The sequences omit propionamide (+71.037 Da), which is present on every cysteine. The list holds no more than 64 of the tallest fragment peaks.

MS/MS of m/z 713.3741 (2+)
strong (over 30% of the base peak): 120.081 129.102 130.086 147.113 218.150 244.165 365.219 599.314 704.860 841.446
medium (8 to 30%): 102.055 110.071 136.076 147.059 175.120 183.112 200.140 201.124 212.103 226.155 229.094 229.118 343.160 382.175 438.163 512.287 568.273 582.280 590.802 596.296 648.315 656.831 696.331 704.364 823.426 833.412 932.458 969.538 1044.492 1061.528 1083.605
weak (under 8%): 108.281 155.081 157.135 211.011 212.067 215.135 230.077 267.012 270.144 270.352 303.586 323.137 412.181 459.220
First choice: LDNNKELSFFAK
ID confidence: 0.99
Modifications: none
Formula: C65H100N16O20
Calculated monoisotopic mass: 1424.7300 Da
Error: +2.6 ppm
Bond coverage: 10 of 11
Precursor neutral mass: 1424.734 Da
Residues whose order the peaks leave open: E6-L7
Explained peaks: 147.113 y1+; 218.150 y2+; 365.219 y3+; 512.287 y4+; 599.314 y5+; 841.446 y7+; 969.538 y8+; 656.831 y11++; 229.118 b2+; 343.160 b3+; 1061.528 b9+; 129.102 y1-H2O+; 130.086 y1-NH3+; 200.140 y2-H2O+; 823.426 y7-H2O+; 590.802 y10-NH3++; 648.315 y11-NH3++; 568.273 b5-NH3+; 696.331 b6-H2O+; 1044.492 b9-NH3+; 201.124 a2+; 704.364 prec-H2O++; 704.860 prec-NH3++; 229.094 int NN; 230.077 int DN; 382.175 int SFF; 102.055 Imm-E; 120.081 Imm-F

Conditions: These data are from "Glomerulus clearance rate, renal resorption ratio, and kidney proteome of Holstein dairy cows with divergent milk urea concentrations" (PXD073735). The sample was prepared from Bos taurus. Kidney cortex and medulla powder was lysed, separated by SDS-PAGE, and each lane cut into 10 slices for in-gel trypsin digestion. Peptides were run on EASY-nLC 1200 C18 nanoLC with a Q Exactive HF Orbitrap; slice data merged per animal. Conditions of this sample: strain: German Holstein; material: kidney cortex and medulla; medium: total mixed ration, 15% crude protein. The protease used was trypsin. MS instrument: Q Exactive HF.